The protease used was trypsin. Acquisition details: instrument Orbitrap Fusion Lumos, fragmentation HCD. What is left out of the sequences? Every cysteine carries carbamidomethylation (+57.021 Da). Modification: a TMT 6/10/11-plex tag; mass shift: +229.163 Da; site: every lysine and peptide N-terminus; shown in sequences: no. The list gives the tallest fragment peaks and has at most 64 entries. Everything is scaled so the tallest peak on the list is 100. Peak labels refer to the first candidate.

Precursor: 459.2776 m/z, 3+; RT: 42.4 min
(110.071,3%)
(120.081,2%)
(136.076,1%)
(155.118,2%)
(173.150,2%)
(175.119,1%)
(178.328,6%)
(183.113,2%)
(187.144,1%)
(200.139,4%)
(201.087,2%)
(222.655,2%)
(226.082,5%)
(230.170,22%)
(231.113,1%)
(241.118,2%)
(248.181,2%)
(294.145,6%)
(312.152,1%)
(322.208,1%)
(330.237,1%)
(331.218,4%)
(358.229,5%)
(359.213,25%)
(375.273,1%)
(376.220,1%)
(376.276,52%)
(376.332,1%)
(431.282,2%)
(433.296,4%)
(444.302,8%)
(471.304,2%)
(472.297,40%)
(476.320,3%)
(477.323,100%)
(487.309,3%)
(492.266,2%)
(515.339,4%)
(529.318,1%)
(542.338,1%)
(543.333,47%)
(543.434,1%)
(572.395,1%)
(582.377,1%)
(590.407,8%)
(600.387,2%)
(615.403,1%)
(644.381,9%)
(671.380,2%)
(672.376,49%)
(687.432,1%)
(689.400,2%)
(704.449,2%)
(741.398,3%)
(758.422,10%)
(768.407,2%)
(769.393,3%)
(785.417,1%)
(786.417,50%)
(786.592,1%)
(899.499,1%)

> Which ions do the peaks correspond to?
376.28 [y(1)+ +K], 477.32 [y(2)+ +T], 590.41 [y(3)+ +I], 704.45 [y(4)+ +N], 359.21 [b(1)+ +E], 472.30 [b(2)+ +I], 543.33 [b(3)+ +A], 672.38 [b(4)+ +E], 786.42 [b(5)+ +N], 899.50 [b(6)+ +I], 572.40 [y(3)-H2O+], 768.41 [b(5)-H2O+], 769.39 [b(5)-NH3+], 331.22 [a(1)+], 444.30 [a(2)+], 515.34 [a(3)+], 644.38 [a(4)+], 758.42 [a(5)+], 201.09 [int(AE)], 230.17 [tag ion]

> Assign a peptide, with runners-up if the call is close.
EIAENITK
Estimated probability: 99%

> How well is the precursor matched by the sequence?
theoretical_mz=459.2781; error=-1.1 ppm.

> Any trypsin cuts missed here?
The peptide contains none.

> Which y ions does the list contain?
y1, y2, y3 and y4.